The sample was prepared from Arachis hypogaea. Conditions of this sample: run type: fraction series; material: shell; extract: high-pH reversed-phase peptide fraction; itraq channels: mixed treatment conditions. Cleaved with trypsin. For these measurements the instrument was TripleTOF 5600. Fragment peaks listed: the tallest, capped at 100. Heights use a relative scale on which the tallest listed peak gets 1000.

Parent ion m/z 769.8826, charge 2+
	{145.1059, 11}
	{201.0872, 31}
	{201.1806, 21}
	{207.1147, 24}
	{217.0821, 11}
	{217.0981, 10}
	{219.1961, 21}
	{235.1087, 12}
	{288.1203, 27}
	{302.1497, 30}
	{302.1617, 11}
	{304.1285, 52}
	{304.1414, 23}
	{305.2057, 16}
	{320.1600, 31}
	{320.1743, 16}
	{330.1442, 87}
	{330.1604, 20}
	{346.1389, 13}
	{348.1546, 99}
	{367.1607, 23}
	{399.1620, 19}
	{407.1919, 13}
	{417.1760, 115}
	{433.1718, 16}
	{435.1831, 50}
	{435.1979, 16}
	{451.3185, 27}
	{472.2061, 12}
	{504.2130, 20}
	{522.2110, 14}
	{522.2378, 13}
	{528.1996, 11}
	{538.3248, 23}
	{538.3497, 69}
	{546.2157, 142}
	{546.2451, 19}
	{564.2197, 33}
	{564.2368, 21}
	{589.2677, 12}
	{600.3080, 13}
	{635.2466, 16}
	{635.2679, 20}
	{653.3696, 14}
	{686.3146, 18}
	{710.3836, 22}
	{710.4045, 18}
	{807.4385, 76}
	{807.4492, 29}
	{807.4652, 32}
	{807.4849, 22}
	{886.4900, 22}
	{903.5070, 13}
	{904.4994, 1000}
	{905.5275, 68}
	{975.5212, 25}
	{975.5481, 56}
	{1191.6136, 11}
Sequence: [Acetyl]-ASFSEAPPGDSK[iTRAQ8plex]
Confidence: very strong, 99%
Competing matches: n/a
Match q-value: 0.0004; Measured neutral mass: 1537.751 Da; Residues whose order the peaks leave open: A1-S2
Fragment ions: 201.0872: b2; 207.1147: int SF-CO; 217.0821: int SE; 217.0981: int SF-H2O; 235.1087: int SF; 288.1203: int SEA; 320.1600: a3; 330.1442: b3-H2O; 348.1546: b3; 367.1607: int PPGD; 407.1919: a4; 417.1760: b4-H2O; 435.1831: b4; 451.3185: y1; 538.3497: y2; 546.2157: b5-H2O; 564.2368: b5; 635.2679: b6; 653.3696: y3; 710.4045: y4; 807.4492: y5; 886.4900: y6-H2O; 904.4994: y6; 975.5481: y7; 1191.6136: y9